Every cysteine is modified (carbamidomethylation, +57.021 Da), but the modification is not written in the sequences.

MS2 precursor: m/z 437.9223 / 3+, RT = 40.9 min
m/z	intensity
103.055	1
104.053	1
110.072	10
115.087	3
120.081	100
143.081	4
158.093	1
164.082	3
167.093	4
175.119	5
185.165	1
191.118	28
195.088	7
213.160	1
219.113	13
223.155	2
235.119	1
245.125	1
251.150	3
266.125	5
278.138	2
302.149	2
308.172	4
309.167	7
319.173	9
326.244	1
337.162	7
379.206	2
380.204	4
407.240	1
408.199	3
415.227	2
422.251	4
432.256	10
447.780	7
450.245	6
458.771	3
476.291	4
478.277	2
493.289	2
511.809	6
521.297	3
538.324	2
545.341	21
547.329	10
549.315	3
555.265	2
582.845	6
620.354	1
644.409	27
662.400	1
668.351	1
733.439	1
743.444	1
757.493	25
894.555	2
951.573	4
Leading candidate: FAAAGHLVLIGSR
ID confidence: confident
Modified residues: none | Elemental formula: C60H98N18O15 | Intensity explained: 88% | Taxon: Frankia alni | Observed mass: 1310.745 Da
Peak labels:
- imm F, 120.081
- a2, 191.118
- y6, 644.409
- y7, 757.493
- y5, 545.341
- b2, 219.113
- imm H, 110.072
- y11(2+), 547.329
- y4, 432.256
- y3, 319.173
- int(GH), 195.088
- y8(2+), 447.780
- int(AAGH), 337.162
- y12(2+), 582.845
- y10(2+), 511.809
- y1, 175.119
- int(AGH), 266.125
- int(GH-28), 167.093
- y9, 951.573
- y9(2+), 476.291
- int(GHL), 308.172
- int(AA), 143.081
- int(AA-28), 115.087
- int(HL), 251.150
- int(AGHL), 379.206
- y8, 894.555
- y3-17, 302.149
- b6, 555.265
- int(HL-28), 223.155
- y4-17, 415.227
- b6(2+), 278.138
- y11-18(2+), 538.324
- b7, 668.351
- int(LVL), 326.244
- int(LV-28), 185.165
- int(LV), 213.160
- y1-17, 158.093
- y2-17, 245.125
- int(GHLV), 407.240

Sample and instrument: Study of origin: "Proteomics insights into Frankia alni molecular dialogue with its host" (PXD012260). This sample is of Frankia alni ACN14a origin. Sample conditions: strain: ACN14a. The digest was prepared with trypsin. Spectrometer: Q Exactive.